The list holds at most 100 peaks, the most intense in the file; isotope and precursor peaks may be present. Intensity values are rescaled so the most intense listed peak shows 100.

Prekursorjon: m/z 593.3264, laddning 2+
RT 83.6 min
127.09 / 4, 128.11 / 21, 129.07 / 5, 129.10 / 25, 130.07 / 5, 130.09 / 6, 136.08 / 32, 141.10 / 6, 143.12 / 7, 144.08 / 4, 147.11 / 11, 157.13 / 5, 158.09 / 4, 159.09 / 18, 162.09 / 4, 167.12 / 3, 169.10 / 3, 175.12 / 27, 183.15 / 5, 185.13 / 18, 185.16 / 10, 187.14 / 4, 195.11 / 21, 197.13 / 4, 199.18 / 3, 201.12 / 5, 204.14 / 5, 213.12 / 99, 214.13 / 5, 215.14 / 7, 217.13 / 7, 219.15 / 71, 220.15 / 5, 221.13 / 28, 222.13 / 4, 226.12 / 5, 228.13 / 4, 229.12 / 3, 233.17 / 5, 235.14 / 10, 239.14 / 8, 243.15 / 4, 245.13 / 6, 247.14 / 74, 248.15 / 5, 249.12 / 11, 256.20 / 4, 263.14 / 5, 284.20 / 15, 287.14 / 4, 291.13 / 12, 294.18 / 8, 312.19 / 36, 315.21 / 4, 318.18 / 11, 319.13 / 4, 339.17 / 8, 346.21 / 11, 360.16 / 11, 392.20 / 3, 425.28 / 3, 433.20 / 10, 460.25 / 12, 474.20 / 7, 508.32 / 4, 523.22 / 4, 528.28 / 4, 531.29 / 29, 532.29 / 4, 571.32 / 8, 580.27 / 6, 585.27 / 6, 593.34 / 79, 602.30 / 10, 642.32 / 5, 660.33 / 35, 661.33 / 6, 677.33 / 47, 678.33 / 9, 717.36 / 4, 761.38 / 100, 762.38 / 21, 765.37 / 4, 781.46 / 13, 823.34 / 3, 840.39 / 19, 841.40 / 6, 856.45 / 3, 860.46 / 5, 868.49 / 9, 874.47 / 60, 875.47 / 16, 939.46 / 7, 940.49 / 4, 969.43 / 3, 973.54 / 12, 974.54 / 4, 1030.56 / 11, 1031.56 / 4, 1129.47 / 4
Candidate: [Acetyl]-LGVITEAGVER (prob. 0.85); or other (prob. 0.15)
Mods: acetylation on the N-terminus | Mass error: -1.6 ppm | Intensity explained: 42% | Cleavages seen: 7 of 10 | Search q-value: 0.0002 | Protein match: proteasome endopeptidase complex (101745852, A0A8R2AJY8) | Residues: 201-211 | Measured neutral mass: 1184.638 Da
Annotated peaks: 175.12: y1 | 460.25: y4 | 531.29: y5 | 761.38: y7 | 874.47: y8 | 973.54: y9 | 1030.56: y10 | 213.12: b2 | 312.19: b3 | 425.28: b4 | 158.09: y1-17 | 287.14: y2-17 | 642.32: y6-18 | 856.45: y8-18 | 195.11: b2-18 | 294.18: b3-18 | 508.32: b5-18 | 128.11: a1 | 185.13: a2 | 284.20: a3 | 129.07: AG internal | 187.14: IT-28 internal | 197.13: IT-18 internal | 201.12: VE-28 internal | 215.14: IT internal | 228.13: AGV internal | 229.12: VE internal | 214.13: b2 M+1 | 532.29: y5 M+1 | 762.38: y7 M+1 | 875.47: y8 M+1 | 974.54: y9 M+1 | 1031.56: y10 M+1

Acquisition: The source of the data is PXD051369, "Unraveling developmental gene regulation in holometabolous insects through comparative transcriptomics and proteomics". The sample analysed here came from Bombyx mori. Experimental condition: material: whole animal; time: pupa, day 3 post-pupation; stage: pupa. Proteolysis: trypsin. Spectra were recorded on Orbitrap Exploris 480 using HCD fragmentation.